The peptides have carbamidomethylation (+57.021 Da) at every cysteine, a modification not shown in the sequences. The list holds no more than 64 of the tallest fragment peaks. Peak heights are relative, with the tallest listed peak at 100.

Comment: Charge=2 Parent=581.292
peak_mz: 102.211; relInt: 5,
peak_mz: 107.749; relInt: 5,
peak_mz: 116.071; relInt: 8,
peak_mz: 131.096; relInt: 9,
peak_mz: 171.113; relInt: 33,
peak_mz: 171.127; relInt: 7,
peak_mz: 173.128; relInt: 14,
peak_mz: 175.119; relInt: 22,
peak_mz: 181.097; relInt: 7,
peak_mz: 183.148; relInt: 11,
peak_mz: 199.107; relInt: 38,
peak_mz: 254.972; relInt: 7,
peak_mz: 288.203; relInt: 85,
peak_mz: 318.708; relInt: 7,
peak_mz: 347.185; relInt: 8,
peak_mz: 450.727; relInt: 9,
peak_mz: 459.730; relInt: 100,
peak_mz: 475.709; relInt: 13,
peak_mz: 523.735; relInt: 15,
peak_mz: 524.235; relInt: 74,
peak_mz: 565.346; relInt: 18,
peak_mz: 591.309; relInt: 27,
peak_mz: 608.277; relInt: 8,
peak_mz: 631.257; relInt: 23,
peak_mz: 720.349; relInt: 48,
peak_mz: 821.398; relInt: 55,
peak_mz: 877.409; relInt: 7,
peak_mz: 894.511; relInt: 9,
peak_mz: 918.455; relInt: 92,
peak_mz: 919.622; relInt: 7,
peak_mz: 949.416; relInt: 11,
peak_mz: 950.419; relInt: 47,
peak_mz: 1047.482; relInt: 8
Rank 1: SGVPTETSDLR, probability 0.99
PTMs: none
Formula: C47H80N14O20
Calculated mass: 1160.5673 Da
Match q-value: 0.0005
Observed mass: 1160.569 Da
Order not shown by the fragments: S1-V3, T7-D9
Assignments:
175.119	y1+
288.203	y2+
591.309	y5+
720.349	y6+
821.398	y7+
918.455	y8+
459.730	y8++
450.727	y8-H2O++
171.113	PT-CO internal
181.097	PT-H2O internal
199.107	PT internal
631.257	PTETSD internal

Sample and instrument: Sample organism: Physcomitrium patens. Experimental condition: material: protonema; treatment: high light; time: 1 h; mixed genotypes: wild type background (plastid roGFP2 sensor line) and gr1 knockout. The proteins were cleaved with trypsin. Which instrument and fragmentation? Q Exactive and HCD.